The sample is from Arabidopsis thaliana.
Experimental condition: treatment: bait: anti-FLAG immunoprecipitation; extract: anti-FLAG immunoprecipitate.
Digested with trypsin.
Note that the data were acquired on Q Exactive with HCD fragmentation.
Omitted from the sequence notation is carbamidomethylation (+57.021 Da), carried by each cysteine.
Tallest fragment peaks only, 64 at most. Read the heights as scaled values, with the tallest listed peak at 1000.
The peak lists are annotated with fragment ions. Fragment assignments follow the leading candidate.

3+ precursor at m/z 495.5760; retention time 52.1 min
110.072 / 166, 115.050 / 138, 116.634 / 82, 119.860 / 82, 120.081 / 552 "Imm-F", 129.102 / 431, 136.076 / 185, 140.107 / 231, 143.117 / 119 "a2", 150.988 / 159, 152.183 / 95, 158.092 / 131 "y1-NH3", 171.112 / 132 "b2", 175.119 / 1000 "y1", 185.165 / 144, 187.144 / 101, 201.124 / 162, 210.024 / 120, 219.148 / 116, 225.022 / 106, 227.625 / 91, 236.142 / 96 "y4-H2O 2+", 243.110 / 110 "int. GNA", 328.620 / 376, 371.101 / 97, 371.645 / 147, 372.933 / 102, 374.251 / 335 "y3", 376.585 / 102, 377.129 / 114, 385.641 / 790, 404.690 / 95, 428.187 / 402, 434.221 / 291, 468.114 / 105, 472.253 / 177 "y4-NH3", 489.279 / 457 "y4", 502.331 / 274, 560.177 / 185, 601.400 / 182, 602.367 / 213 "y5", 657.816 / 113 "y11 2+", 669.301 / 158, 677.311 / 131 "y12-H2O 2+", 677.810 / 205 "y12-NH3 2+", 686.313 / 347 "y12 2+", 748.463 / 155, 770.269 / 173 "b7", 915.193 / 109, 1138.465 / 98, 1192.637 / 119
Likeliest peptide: IGNAFDNIIDAKR with a calcium ion in place of two protons (+37.947 Da); the site is not settled
Probability: 90%
Precursor neutral mass: 1483.706 Da